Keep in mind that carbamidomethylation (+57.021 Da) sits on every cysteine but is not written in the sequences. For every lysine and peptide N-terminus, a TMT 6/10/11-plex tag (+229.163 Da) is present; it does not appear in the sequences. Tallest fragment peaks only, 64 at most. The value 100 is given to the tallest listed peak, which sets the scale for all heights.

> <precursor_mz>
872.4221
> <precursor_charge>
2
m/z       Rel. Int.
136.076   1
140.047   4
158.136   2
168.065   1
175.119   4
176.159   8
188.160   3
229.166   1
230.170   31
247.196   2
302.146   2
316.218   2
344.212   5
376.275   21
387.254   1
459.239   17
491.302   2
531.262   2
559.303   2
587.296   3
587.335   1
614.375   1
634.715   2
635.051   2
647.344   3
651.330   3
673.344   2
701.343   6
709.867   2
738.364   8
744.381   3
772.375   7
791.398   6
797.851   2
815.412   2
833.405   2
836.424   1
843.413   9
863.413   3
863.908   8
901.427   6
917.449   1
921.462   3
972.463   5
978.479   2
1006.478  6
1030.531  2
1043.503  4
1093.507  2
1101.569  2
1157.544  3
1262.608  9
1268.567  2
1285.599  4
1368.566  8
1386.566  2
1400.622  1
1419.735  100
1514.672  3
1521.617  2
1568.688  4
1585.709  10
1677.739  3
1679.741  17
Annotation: 376.275 is y1, 491.302 is y2, 651.330 is y3, 738.364 is y4, 901.427 is y5, 972.463 is y6, 1043.503 is y7, 1157.544 is y8, 1285.599 is y9, 1400.622 is y10, 344.212 is b1, 459.239 is b2, 587.296 is b3, 701.343 is b4, 772.375 is b5, 843.413 is b6, 1006.478 is b7, 1093.507 is b8, 1368.566 is b10, 1268.567 is y9-NH3, 316.218 is a1, 559.303 is a3, 673.344 is a4, 744.381 is a5, 978.479 is a7, 863.413 is precursor-H2O++, 863.908 is precursor-NH3++, 136.076 is imm. Y, 230.170 is tag ion
ID: NDQNAAYSCDK
Confidence: near certain
Other candidates: none in contention
Elemental formula: C66[13C]8H116N18[15N]2O26S
Calculated mass: 1742.8299 Da
Precursor error: -0.2 ppm
Matched intensity: 46%
Species: Nematostella vectensis
Observed mass: 1742.830 Da
Stretches of unproven order: none

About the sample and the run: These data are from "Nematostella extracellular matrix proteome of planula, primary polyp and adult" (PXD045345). The sample under study is from Nematostella vectensis. Sample conditions: material: decellularized mesoglea (extracellular matrix). The protease here was trypsin. Instrument | Q Exactive.